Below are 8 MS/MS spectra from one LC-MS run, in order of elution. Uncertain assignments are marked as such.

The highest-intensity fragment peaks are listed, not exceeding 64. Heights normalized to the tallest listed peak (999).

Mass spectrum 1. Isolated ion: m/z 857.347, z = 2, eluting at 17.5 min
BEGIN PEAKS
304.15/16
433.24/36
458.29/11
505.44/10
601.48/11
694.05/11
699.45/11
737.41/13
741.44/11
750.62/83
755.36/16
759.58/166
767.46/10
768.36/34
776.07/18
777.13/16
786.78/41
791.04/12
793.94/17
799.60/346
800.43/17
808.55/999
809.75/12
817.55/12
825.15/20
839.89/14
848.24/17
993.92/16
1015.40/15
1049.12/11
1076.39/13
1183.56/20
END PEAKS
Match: AAAQYSS(ph)QKS(ph)VEER
Reliability: 0.45
Competing matches: AAAQYS(ph)SQKS(ph)VEER (confidence 0.40); AAAQY(ph)SSQKS(ph)VEER (confidence 0.10)
Observed mass: 1712.679 Da
Ion assignments (top candidate):
BEGIN PEAKS
304.15/16 <unknown>
433.24/36 <y3>
458.29/11 <unknown>
505.44/10 <unknown>
601.48/11 <unknown>
694.05/11 <unknown>
699.45/11 <unknown>
737.41/13 <unknown>
741.44/11 <unknown>
750.62/83 <y11(2+)>
755.36/16 <unknown>
759.58/166 <b7>
767.46/10 <unknown>
768.36/34 <unknown>
776.07/18 <unknown>
777.13/16 <unknown>
786.78/41 <y12(2+)>
791.04/12 <unknown>
793.94/17 <unknown>
799.60/346 <unknown>
800.43/17 <unknown>
808.55/999 <parent-H3PO4(2+)>
809.75/12 <unknown>
817.55/12 <unknown>
825.15/20 <unknown>
839.89/14 <unknown>
848.24/17 <unknown>
993.92/16 <unknown>
1015.40/15 <unknown>
1049.12/11 <unknown>
1076.39/13 <unknown>
1183.56/20 <b11-H3PO4>
END PEAKS

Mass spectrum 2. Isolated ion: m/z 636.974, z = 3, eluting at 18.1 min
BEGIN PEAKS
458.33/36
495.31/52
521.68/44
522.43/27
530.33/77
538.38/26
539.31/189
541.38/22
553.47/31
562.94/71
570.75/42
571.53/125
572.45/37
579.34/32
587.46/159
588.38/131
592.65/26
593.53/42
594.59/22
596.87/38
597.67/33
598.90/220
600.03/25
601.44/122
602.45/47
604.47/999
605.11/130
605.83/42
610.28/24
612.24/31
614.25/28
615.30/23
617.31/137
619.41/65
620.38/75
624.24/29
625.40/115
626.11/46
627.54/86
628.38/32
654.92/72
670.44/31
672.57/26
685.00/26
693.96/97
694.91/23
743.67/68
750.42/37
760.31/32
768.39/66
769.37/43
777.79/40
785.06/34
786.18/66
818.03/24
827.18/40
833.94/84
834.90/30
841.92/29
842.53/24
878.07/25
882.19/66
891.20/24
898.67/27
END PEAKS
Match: KQS(ph)VSGTPEENAASAKPK
Reliability: 0.80
Competing matches: KQSVS(ph)GTPEENAASAKPK (confidence 0.15); KQSVSGT(ph)PEENAASAKPK (confidence 0.05)
Observed mass: 1907.900 Da
Ion assignments (top candidate):
BEGIN PEAKS
458.33/36 <unknown>
495.31/52 <unknown>
521.68/44 <unknown>
522.43/27 <unknown>
530.33/77 <y5>
538.38/26 <unknown>
539.31/189 <unknown>
541.38/22 <unknown>
553.47/31 <unknown>
562.94/71 <unknown>
570.75/42 <unknown>
571.53/125 <y11(2+)>
572.45/37 <unknown>
579.34/32 <unknown>
587.46/159 <unknown>
588.38/131 <unknown>
592.65/26 <unknown>
593.53/42 <unknown>
594.59/22 <unknown>
596.87/38 <unknown>
597.67/33 <unknown>
598.90/220 <unknown>
600.03/25 <unknown>
601.44/122 <y6>
602.45/47 <y6+i>
604.47/999 <parent-H3PO4(3+)>
605.11/130 <unknown>
605.83/42 <unknown>
610.28/24 <unknown>
612.24/31 <unknown>
614.25/28 <unknown>
615.30/23 <unknown>
617.31/137 <unknown>
619.41/65 <unknown>
620.38/75 <unknown>
624.24/29 <unknown>
625.40/115 <unknown>
626.11/46 <unknown>
627.54/86 <unknown>
628.38/32 <unknown>
654.92/72 <unknown>
670.44/31 <unknown>
672.57/26 <unknown>
685.00/26 <unknown>
693.96/97 <y14(2+)>
694.91/23 <unknown>
743.67/68 <unknown>
750.42/37 <unknown>
760.31/32 <unknown>
768.39/66 <unknown>
769.37/43 <unknown>
777.79/40 <unknown>
785.06/34 <unknown>
786.18/66 <unknown>
818.03/24 <unknown>
827.18/40 <unknown>
833.94/84 <unknown>
834.90/30 <unknown>
841.92/29 <unknown>
842.53/24 <unknown>
878.07/25 <unknown>
882.19/66 <unknown>
891.20/24 <unknown>
898.67/27 <unknown>
END PEAKS

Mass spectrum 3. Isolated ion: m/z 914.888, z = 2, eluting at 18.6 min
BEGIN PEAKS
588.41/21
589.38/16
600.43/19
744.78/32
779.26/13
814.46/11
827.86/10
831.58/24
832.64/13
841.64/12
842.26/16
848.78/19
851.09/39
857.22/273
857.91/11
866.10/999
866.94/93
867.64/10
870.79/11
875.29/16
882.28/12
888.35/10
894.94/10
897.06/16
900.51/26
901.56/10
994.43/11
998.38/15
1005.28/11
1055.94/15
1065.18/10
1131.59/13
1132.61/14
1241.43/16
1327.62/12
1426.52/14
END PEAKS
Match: SSS(ph)RAEANDQDAIQEK
Reliability: 0.70
Competing matches: S(ph)SSRAEANDQDAIQEK (confidence 0.10); SS(ph)SRAEANDQDAIQEK (confidence 0.10)
Observed mass: 1827.761 Da
Ion assignments (top candidate):
BEGIN PEAKS
588.41/21 <y5>
589.38/16 <unknown>
600.43/19 <unknown>
744.78/32 <y13(2+)>
779.26/13 <unknown>
814.46/11 <unknown>
827.86/10 <unknown>
831.58/24 <y7>
832.64/13 <y7+i>
841.64/12 <unknown>
842.26/16 <unknown>
848.78/19 <unknown>
851.09/39 <unknown>
857.22/273 <unknown>
857.91/11 <unknown>
866.10/999 <parent-H3PO4(2+)>
866.94/93 <unknown>
867.64/10 <unknown>
870.79/11 <unknown>
875.29/16 <unknown>
882.28/12 <unknown>
888.35/10 <unknown>
894.94/10 <unknown>
897.06/16 <unknown>
900.51/26 <b9-H3PO4>
901.56/10 <b9-H3PO4+i>
994.43/11 <unknown>
998.38/15 <unknown>
1005.28/11 <unknown>
1055.94/15 <unknown>
1065.18/10 <unknown>
1131.59/13 <unknown>
1132.61/14 <unknown>
1241.43/16 <unknown>
1327.62/12 <b13-H3PO4>
1426.52/14 <unknown>
END PEAKS

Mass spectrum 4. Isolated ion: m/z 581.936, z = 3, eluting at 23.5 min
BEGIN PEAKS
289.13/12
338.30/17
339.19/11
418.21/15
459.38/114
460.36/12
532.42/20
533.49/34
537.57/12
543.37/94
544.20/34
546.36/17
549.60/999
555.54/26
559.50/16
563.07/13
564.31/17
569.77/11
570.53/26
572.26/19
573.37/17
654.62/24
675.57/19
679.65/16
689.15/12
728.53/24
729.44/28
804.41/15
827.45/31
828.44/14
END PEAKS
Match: RLS(ph)STSDIEEKENR
Reliability: 0.65
Competing matches: RLSS(ph)TSDIEEKENR (confidence 0.20); RLSSTS(ph)DIEEKENR (confidence 0.10); RLSST(ph)SDIEEKENR (confidence 0.05)
Observed mass: 1742.786 Da
Ion assignments (top candidate):
BEGIN PEAKS
289.13/12 <unknown>
338.30/17 <unknown>
339.19/11 <unknown>
418.21/15 <unknown>
459.38/114 <y7(2+)>
460.36/12 <unknown>
532.42/20 <unknown>
533.49/34 <unknown>
537.57/12 <unknown>
543.37/94 <unknown>
544.20/34 <unknown>
546.36/17 <unknown>
549.60/999 <parent-H3PO4(3+)>
555.54/26 <unknown>
559.50/16 <unknown>
563.07/13 <unknown>
564.31/17 <unknown>
569.77/11 <unknown>
570.53/26 <unknown>
572.26/19 <unknown>
573.37/17 <unknown>
654.62/24 <y11(2+)>
675.57/19 <unknown>
679.65/16 <unknown>
689.15/12 <unknown>
728.53/24 <b12(2+)>
729.44/28 <b7-H3PO4>
804.41/15 <unknown>
827.45/31 <b7>
828.44/14 <b7+i>
END PEAKS

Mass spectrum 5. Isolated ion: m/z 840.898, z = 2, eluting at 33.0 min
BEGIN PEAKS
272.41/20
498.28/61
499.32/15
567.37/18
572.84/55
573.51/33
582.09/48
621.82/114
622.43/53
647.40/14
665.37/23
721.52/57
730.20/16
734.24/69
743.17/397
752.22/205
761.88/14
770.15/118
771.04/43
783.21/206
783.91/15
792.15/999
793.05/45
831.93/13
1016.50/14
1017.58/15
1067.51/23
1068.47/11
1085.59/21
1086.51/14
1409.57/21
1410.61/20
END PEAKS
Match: AVTS(ph)PPRVKS(ph)PEPR
Reliability: 0.80
Competing matches: AVT(ph)SPPRVKS(ph)PEPR (confidence 0.15)
Observed mass: 1679.781 Da
Ion assignments (top candidate):
BEGIN PEAKS
272.41/20 <unknown>
498.28/61 <y4>
499.32/15 <y4+i>
567.37/18 <y5-H3PO4>
572.84/55 <y10-H3PO4(2+)>
573.51/33 <unknown>
582.09/48 <unknown>
621.82/114 <y10(2+)>
622.43/53 <unknown>
647.40/14 <unknown>
665.37/23 <y5>
721.52/57 <unknown>
730.20/16 <unknown>
734.24/69 <unknown>
743.17/397 <unknown>
752.22/205 <unknown>
761.88/14 <unknown>
770.15/118 <unknown>
771.04/43 <unknown>
783.21/206 <unknown>
783.91/15 <unknown>
792.15/999 <parent-H3PO4(2+)>
793.05/45 <unknown>
831.93/13 <unknown>
1016.50/14 <b9>
1017.58/15 <unknown>
1067.51/23 <unknown>
1068.47/11 <unknown>
1085.59/21 <b10-H3PO4>
1086.51/14 <b10-H3PO4+i>
1409.57/21 <unknown>
1410.61/20 <unknown>
END PEAKS

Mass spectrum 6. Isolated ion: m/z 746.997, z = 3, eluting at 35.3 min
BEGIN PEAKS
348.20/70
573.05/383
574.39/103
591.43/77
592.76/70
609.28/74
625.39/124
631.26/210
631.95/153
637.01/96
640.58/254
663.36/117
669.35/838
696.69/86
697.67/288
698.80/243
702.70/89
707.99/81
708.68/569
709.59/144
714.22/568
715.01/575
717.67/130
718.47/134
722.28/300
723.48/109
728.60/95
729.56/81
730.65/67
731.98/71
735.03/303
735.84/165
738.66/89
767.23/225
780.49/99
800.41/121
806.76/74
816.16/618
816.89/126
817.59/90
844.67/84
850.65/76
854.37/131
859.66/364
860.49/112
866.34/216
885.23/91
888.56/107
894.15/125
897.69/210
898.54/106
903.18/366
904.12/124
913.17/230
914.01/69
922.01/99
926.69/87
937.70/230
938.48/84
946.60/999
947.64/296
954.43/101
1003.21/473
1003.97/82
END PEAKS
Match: SFISSSPSS(ph)PSRAQDHESPR
Reliability: 0.35
Competing matches: SFISSSPSSPSRAQDHES(ph)PR (confidence 0.30); SFISSSPSSPS(ph)RAQDHESPR (confidence 0.20); SFISSSPS(ph)SPSRAQDHESPR (confidence 0.10)
Observed mass: 2237.969 Da
Ion assignments (top candidate):
BEGIN PEAKS
348.20/70 <b3>
573.05/383 <b11(2+)>
574.39/103 <unknown>
591.43/77 <unknown>
592.76/70 <unknown>
609.28/74 <b6>
625.39/124 <y5>
631.26/210 <unknown>
631.95/153 <unknown>
637.01/96 <unknown>
640.58/254 <y11(2+)>
663.36/117 <unknown>
669.35/838 <y18(3+)>
696.69/86 <unknown>
697.67/288 <unknown>
698.80/243 <unknown>
702.70/89 <unknown>
707.99/81 <unknown>
708.68/569 <unknown>
709.59/144 <unknown>
714.22/568 <parent-H3PO4(3+)>
715.01/575 <unknown>
717.67/130 <unknown>
718.47/134 <unknown>
722.28/300 <y6-H2O>
723.48/109 <y6-H2O+i>
728.60/95 <unknown>
729.56/81 <unknown>
730.65/67 <unknown>
731.98/71 <unknown>
735.03/303 <unknown>
735.84/165 <unknown>
738.66/89 <unknown>
767.23/225 <y13(2+) or y14-H3PO4(2+)>
780.49/99 <unknown>
800.41/121 <unknown>
806.76/74 <y14-H2O(2+)>
816.16/618 <y14(2+)>
816.89/126 <unknown>
817.59/90 <unknown>
844.67/84 <unknown>
850.65/76 <unknown>
854.37/131 <unknown>
859.66/364 <y15(2+)>
860.49/112 <unknown>
866.34/216 <unknown>
885.23/91 <unknown>
888.56/107 <unknown>
894.15/125 <unknown>
897.69/210 <unknown>
898.54/106 <unknown>
903.18/366 <y16(2+)>
904.12/124 <unknown>
913.17/230 <unknown>
914.01/69 <unknown>
922.01/99 <unknown>
926.69/87 <unknown>
937.70/230 <unknown>
938.48/84 <unknown>
946.60/999 <y17(2+)>
947.64/296 <unknown>
954.43/101 <unknown>
1003.21/473 <y18(2+)>
1003.97/82 <unknown>
END PEAKS

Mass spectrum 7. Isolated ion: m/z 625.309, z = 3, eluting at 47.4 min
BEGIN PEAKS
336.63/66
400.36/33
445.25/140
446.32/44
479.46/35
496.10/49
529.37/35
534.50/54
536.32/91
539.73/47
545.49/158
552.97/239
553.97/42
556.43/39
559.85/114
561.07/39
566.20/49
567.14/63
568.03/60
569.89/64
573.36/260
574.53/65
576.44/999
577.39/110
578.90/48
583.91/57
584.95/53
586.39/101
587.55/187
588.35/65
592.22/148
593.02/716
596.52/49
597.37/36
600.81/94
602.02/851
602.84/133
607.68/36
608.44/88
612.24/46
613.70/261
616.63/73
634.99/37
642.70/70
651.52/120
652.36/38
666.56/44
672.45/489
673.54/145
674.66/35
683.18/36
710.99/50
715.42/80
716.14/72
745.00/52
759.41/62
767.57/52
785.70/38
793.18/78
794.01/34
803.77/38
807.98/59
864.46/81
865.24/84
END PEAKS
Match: ARDSPPPS(ph)SNIVQGQIK
Reliability: 0.55
Competing matches: ARDSPPPSS(ph)NIVQGQIK (confidence 0.25); ARDS(ph)PPPSSNIVQGQIK (confidence 0.15)
Observed mass: 1872.905 Da
Ion assignments (top candidate):
BEGIN PEAKS
336.63/66 <unknown>
400.36/33 <unknown>
445.25/140 <y4>
446.32/44 <y4+i>
479.46/35 <unknown>
496.10/49 <unknown>
529.37/35 <unknown>
534.50/54 <unknown>
536.32/91 <b10-H2O(2+)>
539.73/47 <unknown>
545.49/158 <b10(2+)>
552.97/239 <b11-H3PO4(2+)>
553.97/42 <unknown>
556.43/39 <unknown>
559.85/114 <unknown>
561.07/39 <unknown>
566.20/49 <unknown>
567.14/63 <unknown>
568.03/60 <unknown>
569.89/64 <unknown>
573.36/260 <y5>
574.53/65 <y5+i>
576.44/999 <unknown>
577.39/110 <unknown>
578.90/48 <unknown>
583.91/57 <unknown>
584.95/53 <unknown>
586.39/101 <unknown>
587.55/187 <unknown>
588.35/65 <unknown>
592.22/148 <unknown>
593.02/716 <parent-H3PO4(3+)>
596.52/49 <unknown>
597.37/36 <unknown>
600.81/94 <unknown>
602.02/851 <b11(2+)>
602.84/133 <unknown>
607.68/36 <unknown>
608.44/88 <unknown>
612.24/46 <unknown>
613.70/261 <unknown>
616.63/73 <unknown>
634.99/37 <unknown>
642.70/70 <unknown>
651.52/120 <b12(2+)>
652.36/38 <unknown>
666.56/44 <b13-H3PO4(2+)>
672.45/489 <y6>
673.54/145 <y6+i>
674.66/35 <unknown>
683.18/36 <unknown>
710.99/50 <unknown>
715.42/80 <b13(2+)>
716.14/72 <unknown>
745.00/52 <unknown>
759.41/62 <unknown>
767.57/52 <unknown>
785.70/38 <unknown>
793.18/78 <unknown>
794.01/34 <unknown>
803.77/38 <unknown>
807.98/59 <unknown>
864.46/81 <b16(2+)>
865.24/84 <unknown>
END PEAKS

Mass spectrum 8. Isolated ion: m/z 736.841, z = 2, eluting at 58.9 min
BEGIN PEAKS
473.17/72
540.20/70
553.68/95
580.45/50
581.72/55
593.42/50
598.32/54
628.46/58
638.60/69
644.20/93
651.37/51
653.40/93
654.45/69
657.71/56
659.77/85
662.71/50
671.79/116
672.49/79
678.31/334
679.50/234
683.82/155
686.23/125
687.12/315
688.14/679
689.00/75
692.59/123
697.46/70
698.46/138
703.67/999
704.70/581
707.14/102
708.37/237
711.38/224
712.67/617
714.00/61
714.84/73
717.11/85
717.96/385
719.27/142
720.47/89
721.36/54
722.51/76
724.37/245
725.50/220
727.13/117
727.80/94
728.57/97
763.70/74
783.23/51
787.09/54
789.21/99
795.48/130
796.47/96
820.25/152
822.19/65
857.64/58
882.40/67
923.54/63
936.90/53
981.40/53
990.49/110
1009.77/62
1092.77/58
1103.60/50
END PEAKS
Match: (ac)-MHATGLAAPAGT(ph)PR
Reliability: 0.99
Competing matches: -
Mods: acetylation on the N-terminus and phosphorylation on T12
Observed mass: 1471.667 Da
Ion assignments:
BEGIN PEAKS
473.17/72 <unknown>
540.20/70 <b5>
553.68/95 <unknown>
580.45/50 <y6-H3PO4>
581.72/55 <unknown>
593.42/50 <unknown>
598.32/54 <unknown>
628.46/58 <unknown>
638.60/69 <unknown>
644.20/93 <unknown>
651.37/51 <y7-H3PO4>
653.40/93 <b6>
654.45/69 <unknown>
657.71/56 <unknown>
659.77/85 <unknown>
662.71/50 <unknown>
671.79/116 <unknown>
672.49/79 <unknown>
678.31/334 <y6>
679.50/234 <unknown>
683.82/155 <unknown>
686.23/125 <unknown>
687.12/315 <unknown>
688.14/679 <parent-H3PO4(2+)>
689.00/75 <unknown>
692.59/123 <unknown>
697.46/70 <unknown>
698.46/138 <unknown>
703.67/999 <unknown>
704.70/581 <unknown>
707.14/102 <unknown>
708.37/237 <unknown>
711.38/224 <unknown>
712.67/617 <unknown>
714.00/61 <unknown>
714.84/73 <unknown>
717.11/85 <unknown>
717.96/385 <unknown>
719.27/142 <unknown>
720.47/89 <unknown>
721.36/54 <unknown>
722.51/76 <y8-H3PO4>
724.37/245 <b7>
725.50/220 <unknown>
727.13/117 <unknown>
727.80/94 <parent-H2O(2+)>
728.57/97 <unknown>
763.70/74 <unknown>
783.23/51 <unknown>
787.09/54 <unknown>
789.21/99 <unknown>
795.48/130 <b8>
796.47/96 <unknown>
820.25/152 <y8>
822.19/65 <unknown>
857.64/58 <unknown>
882.40/67 <unknown>
923.54/63 <unknown>
936.90/53 <unknown>
981.40/53 <unknown>
990.49/110 <y10>
1009.77/62 <unknown>
1092.77/58 <unknown>
1103.60/50 <b12-H3PO4>
END PEAKS

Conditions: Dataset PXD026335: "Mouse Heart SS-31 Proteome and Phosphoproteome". Source species: Mus musculus. Enzyme used for proteolysis: trypsin. Precursor fragmentation: CID. Fragments were measured at unit resolution, so match them within 0.5 m/z.